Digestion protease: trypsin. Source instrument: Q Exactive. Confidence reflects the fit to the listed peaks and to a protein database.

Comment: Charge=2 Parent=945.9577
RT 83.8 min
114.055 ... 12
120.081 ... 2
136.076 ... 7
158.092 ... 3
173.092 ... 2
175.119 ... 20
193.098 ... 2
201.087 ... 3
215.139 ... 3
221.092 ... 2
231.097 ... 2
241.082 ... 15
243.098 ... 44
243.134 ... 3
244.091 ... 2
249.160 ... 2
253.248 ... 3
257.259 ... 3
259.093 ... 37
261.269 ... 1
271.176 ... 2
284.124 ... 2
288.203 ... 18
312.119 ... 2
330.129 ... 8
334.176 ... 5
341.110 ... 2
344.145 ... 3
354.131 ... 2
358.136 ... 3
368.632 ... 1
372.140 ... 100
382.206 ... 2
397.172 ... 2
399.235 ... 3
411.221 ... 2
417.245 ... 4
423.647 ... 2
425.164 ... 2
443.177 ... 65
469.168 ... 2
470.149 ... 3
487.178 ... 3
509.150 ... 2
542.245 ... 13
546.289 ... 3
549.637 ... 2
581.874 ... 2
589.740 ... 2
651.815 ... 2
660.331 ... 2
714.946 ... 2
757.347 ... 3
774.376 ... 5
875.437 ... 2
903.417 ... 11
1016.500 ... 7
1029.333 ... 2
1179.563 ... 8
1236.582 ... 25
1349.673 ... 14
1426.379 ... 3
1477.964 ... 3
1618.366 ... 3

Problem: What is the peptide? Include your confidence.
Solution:
1. (+42.01)-AEEAVLGYLENNEEIR, 0.99

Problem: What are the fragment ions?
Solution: {"114.055": "b1", "136.076": "imm(Y)", "158.092": "y1-NH3", "173.092": "int. EA-CO", "175.119": "y1", "193.098": "int. GY-CO", "201.087": "int. EA", "215.139": "int. LE-CO", "221.092": "int. GY", "231.097": "int. EE-CO", "241.082": "int. EE-H2O", "243.098": "b2", "243.134": "int. LE", "244.091": "int. EN", "259.093": "int. EE", "271.176": "y2-NH3", "288.203": "y2", "312.119": "int. EEA-H2O", "330.129": "int. EEA", "334.176": "int. LGY", "344.145": "a3", "354.131": "b3-H2O", "358.136": "int. ENN", "372.140": "b3", "399.235": "y3-H2O", "417.245": "y3", "425.164": "b4-H2O", "443.177": "b4", "487.178": "int. ENNE", "542.245": "b5", "546.289": "y4", "660.331": "y5", "757.347": "y6-NH3", "774.376": "y6", "903.417": "y7", "1016.500": "y8", "1179.563": "y9", "1236.582": "y10", "1349.673": "y11"}

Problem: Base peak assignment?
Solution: What appears at m/z 372.140 is b3, namely the first 3 residues (AEE), charge 1+.

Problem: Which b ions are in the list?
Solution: b1, b2, b3, b4 and b5.

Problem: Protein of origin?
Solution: phenylalanine--tRNA ligase (KIW84_074277, A0A9D4VRW7, Pisum sativum), residues 2 to 17.